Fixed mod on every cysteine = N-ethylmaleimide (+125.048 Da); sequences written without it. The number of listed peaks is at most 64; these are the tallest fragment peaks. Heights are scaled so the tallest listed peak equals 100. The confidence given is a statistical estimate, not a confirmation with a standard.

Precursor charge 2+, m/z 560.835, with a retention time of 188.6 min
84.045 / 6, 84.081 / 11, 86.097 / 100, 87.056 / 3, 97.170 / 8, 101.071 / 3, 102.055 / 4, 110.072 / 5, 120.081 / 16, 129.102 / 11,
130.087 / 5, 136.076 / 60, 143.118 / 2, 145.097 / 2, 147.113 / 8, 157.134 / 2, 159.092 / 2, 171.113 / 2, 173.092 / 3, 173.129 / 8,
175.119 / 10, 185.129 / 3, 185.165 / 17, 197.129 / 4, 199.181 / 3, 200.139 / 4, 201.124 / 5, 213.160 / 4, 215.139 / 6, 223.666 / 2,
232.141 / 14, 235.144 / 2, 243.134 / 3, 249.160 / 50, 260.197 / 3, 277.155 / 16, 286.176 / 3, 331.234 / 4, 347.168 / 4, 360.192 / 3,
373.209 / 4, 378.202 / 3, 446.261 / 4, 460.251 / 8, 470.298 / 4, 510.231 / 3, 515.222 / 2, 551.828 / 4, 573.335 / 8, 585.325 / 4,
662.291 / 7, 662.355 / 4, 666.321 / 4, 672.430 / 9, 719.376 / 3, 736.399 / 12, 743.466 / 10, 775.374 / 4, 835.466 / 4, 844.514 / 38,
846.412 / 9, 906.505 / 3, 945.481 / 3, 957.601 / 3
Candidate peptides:
1. YLTALIDALK: high
Modified residues: none
Formula: C53H89N11O15
Explained intensity: 64%
Observed mass: 1119.655 Da
Peak identities: 84.081: K-17 immonium | 86.097: L/I immonium | 129.102: y1-18 | 130.087: y1-17 | 136.076: Y immonium | 145.097: internal TA-28 | 147.113: y1 | 157.134: internal AL-28 | 173.092: internal TA | 185.129: internal AL | 197.129: internal LT-18 | 215.139: internal LT | 249.160: a2 | 260.197: y2 | 277.155: b2 | 286.176: internal LTA | 331.234: y3 | 360.192: b3-18 | 378.202: b3 | 446.261: y4 | 470.298: y9-18^2+ | 551.828: parent-18^2+ | 672.430: y6 | 743.466: y7 | 844.514: y8 | 957.601: y9
Apparently also in the isolation window: QRDDFIAVYLLDGR (3+, m/z 560.96): 175.119: y1 | 232.141: y2 | 347.168: y3 | 460.251: y4 | 515.222: b4 | 573.335: y5 | 662.291: b5 | 736.399: y6 | 775.374: b6 | 835.466: y7 | 846.412: b7 | 906.505: y8 | 945.481: b8

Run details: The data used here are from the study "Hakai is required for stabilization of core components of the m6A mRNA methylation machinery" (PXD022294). Sample species: Drosophila melanogaster. Sample conditions: strain: S2R+; material: cells; genotype: control knockdown (lacZ dsRNA). Proteolysis: trypsin. MS2 spectra: HCD, acquired on Q Exactive Plus.